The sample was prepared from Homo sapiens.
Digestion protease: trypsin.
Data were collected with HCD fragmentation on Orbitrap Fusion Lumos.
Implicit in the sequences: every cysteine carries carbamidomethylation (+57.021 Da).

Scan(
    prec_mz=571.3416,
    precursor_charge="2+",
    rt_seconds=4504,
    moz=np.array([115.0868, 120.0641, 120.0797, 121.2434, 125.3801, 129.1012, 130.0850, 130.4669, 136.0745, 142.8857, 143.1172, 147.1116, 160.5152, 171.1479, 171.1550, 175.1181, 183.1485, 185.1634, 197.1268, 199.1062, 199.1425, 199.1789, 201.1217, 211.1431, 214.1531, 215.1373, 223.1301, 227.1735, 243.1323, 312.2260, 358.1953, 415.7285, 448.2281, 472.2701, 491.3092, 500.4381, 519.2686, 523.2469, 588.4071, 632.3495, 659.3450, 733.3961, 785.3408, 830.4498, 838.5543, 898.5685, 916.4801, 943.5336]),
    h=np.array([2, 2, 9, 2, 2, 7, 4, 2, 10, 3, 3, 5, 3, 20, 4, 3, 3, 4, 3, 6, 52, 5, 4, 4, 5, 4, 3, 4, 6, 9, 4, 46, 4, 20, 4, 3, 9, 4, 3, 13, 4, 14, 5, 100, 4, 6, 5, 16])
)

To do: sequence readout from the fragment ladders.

With a charge of 2+, the precursor at m/z 571.3416 amounts to 1140.669 Da as a neutral molecule.

The y-ion series, read from the C-terminus, with a start of 19.018 (water plus a proton):
y1 175.1181: +156.1003 = R
y3 448.2281: +273.1100 = a mass that would fit C(+57.02) + L/I, or S + W
y4 519.2686: +71.0405 = A
y5 632.3495: +113.0809 = L/I
y6 733.3961: +101.0466 = T
y7 830.4498: +97.0537 = P
y8 943.5336: +113.0838 = L/I
Spacing between the final y ion and MH+: 198.14 = a mass that would fit V + V

We read the b series from the N-terminus, starting from a proton (1.007):
b2 199.1425: +198.1352 = a mass that would fit V + V
b3 312.2260: +113.0835 = L/I

Sequence with mass gaps: <198.1352>LPTLA<273.1100>R. Read L as L or I.

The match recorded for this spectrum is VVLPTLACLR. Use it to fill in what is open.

198.1352: VV, 198.137 by calculation
273.1100: C[Carbamidomethyl]L, 273.115 by calculation
The peptide's calculated mass is 1140.669 Da.

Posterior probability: 99%
Assignments:
175.1181 → y(1)
448.2281 → y(3)
519.2686 → y(4)
632.3495 → y(5)
733.3961 → y(6)
830.4498 → y(7)
415.7285 → y(7) 2+
943.5336 → y(8)
472.2701 → y(8) 2+
199.1425 → b(2)
312.2260 → b(3)
358.1953 → y(6)-H2O 2+
171.1479 → a(2)
183.1485 → int(LP-CO)
197.1268 → int(TL-H2O)
199.1062 → int(PT)
211.1431 → int(LP)
215.1373 → int(TL)